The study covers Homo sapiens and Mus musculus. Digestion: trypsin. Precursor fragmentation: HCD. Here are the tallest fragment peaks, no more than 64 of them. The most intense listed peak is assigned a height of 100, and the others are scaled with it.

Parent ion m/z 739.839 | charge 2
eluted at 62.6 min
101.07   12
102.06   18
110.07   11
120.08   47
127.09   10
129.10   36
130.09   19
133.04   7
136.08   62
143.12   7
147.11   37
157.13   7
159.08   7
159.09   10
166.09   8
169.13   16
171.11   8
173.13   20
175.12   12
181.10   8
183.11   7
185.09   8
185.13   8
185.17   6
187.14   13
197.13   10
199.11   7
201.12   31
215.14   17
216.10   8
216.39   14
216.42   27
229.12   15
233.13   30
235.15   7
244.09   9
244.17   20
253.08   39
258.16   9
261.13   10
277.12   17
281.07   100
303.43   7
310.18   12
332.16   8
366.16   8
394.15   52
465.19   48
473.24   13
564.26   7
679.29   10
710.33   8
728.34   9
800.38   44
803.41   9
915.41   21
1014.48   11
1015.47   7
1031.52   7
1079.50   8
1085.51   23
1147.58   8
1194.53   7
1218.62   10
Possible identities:
1. C[Pyro-carbamidomethyl]HLAVDPTEYYK (0.75)
Measured neutral mass: 1477.663 Da
Matched peaks:
b2: 281.07
imm. Y: 136.08
b3: 394.15
b4: 465.19
y6: 800.38
a2: 253.08
y1: 147.11
y1-H2O: 129.10
y9: 1085.51
y7: 915.41
y1-NH3: 130.09
imm. E: 102.06
y3: 473.24
y2: 310.18
imm. H: 110.07
y8: 1014.48
b6: 679.29
a3: 366.16
internal-PT-H2O: 181.10
internal-AV: 171.11
internal-LA: 185.13
internal-PT: 199.11
internal-AV-CO: 143.12
internal-LA-CO: 157.13
b5: 564.26